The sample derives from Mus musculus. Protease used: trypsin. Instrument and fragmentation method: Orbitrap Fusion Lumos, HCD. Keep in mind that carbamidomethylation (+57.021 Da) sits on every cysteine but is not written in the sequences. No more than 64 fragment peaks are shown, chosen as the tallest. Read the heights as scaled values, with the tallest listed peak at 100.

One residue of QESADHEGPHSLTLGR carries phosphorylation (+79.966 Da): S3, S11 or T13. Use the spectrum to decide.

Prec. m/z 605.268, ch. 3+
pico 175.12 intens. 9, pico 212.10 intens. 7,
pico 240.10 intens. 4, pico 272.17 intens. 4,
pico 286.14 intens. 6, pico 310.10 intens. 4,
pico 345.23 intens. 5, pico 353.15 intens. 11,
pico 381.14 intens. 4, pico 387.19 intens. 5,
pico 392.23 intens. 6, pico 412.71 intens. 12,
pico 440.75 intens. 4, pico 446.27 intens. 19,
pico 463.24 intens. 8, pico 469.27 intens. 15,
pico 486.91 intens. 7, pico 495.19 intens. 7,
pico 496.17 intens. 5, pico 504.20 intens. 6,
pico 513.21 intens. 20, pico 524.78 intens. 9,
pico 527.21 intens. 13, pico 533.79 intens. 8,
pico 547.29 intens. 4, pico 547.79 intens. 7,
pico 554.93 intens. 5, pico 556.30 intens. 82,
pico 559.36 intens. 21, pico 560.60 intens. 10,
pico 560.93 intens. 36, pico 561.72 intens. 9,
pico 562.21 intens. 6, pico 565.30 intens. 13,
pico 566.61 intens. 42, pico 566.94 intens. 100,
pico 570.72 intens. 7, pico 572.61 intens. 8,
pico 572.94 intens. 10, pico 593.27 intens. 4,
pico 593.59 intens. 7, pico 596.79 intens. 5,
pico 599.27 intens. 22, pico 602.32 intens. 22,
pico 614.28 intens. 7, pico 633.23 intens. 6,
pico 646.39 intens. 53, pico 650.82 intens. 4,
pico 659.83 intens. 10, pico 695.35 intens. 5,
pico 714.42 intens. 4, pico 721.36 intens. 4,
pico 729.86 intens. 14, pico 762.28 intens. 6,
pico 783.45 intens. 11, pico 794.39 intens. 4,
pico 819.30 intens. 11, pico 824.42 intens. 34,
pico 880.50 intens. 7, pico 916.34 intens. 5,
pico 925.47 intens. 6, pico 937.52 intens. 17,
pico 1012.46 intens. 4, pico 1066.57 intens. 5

Localized to S3: QES[+79.9663]ADHEGPHSLTLGR. What is seen for y11++ at 602.32, y6+ at 646.39 and y9+ at 937.52 fits S3 and does not fit S11. With the modification on S3 there is a fit to y5+ at 559.36, y11++ at 602.32 and y6+ at 646.39; with it on T13 there is not.

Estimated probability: 99%
Fragment assignments: 646.39 = y6+, 599.27 = precursor-H2O+++, 602.32 = y11++, 559.36 = y5+, 446.27 = y4+, 937.52 = y9+, 469.27 = y9++, 729.86 = y14-H3PO4++, 783.45 = y7+, 572.94 = precursor-H3PO4+++ M+1, 659.83 = y12++, 524.78 = y10-H2O++, 175.12 = y1+, 533.79 = y10++, 572.61 = precursor-H3PO4+++, 880.50 = y8+, 392.23 = y7++, 345.23 = y3+, 1066.57 = y10+, 695.35 = y13++, 240.10 = b2-H2O+, 440.75 = y8++, 650.82 = y12-H2O++